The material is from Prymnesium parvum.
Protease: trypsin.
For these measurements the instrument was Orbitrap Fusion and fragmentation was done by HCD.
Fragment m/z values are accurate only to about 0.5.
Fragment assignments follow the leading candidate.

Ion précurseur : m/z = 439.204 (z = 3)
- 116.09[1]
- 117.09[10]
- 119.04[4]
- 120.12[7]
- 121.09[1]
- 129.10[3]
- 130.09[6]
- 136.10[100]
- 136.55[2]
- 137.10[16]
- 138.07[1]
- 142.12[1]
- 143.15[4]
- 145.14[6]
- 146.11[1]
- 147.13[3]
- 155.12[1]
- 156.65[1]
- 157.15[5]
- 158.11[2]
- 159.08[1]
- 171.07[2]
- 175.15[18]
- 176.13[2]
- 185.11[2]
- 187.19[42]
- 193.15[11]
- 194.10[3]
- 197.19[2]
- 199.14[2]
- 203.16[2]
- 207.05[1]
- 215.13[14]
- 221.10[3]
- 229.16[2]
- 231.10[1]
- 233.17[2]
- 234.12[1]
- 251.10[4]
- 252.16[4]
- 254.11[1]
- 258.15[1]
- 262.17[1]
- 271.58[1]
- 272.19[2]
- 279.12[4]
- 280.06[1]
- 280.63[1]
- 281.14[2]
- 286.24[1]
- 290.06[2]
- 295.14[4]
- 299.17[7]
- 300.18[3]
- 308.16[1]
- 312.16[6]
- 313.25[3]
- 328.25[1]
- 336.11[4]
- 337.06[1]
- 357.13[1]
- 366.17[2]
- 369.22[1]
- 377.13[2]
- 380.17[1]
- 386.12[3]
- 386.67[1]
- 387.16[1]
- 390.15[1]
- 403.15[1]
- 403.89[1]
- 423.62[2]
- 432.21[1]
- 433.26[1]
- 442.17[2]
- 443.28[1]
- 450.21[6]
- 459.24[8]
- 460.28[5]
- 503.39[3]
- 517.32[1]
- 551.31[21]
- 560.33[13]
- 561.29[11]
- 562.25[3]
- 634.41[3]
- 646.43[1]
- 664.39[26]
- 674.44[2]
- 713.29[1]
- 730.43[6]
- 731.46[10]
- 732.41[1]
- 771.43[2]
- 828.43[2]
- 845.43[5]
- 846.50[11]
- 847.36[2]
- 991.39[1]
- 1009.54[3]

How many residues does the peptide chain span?
Peptide length = 11 residues.

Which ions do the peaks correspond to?
117.09 -> a2, 120.12 -> Imm-F, 136.10 -> Imm-Y, 145.14 -> b2, 175.15 -> y1, 295.14 -> y2-NH3, 312.16 -> y2, 459.24 -> y3, 560.33 -> y4, 730.43 -> y6, 828.43 -> y7-NH3, 845.43 -> y7

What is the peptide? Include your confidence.
SGYYDGLTFHR - high, 99%